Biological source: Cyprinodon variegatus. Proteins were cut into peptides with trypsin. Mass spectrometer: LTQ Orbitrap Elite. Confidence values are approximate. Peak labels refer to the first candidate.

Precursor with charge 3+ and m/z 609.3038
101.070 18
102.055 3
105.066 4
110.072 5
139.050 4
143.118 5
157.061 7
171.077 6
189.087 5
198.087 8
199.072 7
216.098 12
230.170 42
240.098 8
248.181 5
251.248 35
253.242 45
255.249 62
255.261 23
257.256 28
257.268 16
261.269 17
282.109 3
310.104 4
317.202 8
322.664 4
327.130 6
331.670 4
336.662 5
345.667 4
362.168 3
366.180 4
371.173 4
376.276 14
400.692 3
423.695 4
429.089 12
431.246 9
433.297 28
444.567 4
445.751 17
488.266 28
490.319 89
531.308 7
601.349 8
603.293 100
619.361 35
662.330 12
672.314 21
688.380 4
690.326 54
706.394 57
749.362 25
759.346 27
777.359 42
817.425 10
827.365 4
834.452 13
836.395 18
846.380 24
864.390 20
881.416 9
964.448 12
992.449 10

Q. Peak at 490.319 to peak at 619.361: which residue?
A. It works out to 129.042, which fits glutamate (E) (residue mass 129.043).

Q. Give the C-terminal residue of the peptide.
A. Lysine [K].

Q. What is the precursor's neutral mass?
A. A neutral mass of 1824.890 Da follows from (m/z − 1.00728) × 3.

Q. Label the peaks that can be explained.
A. immonium Q at 101.070, immonium E at 102.055, internal SQ-H2O at 198.087, internal SQ at 216.098, whole tag at 230.170, b1 at 317.202, y1 at 376.276, b3 at 431.246, y2 at 433.297, b4 at 488.266, y3 at 490.319, y4-H2O at 601.349, b5 at 603.293, y4 at 619.361, a6 at 662.330, b6-H2O at 672.314, y5-H2O at 688.380, b6 at 690.326, y5 at 706.394, a7 at 749.362, b7-H2O at 759.346, b7 at 777.359, y6-NH3 at 817.425, y6 at 834.452, a8 at 836.395, b8-H2O at 846.380, b8 at 864.390, a9 at 964.448, b9 at 992.449

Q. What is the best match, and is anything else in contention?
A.
#1 [+229.1629]-SGGGDSSSQQSEGGK[+229.1629]	near certain, 99%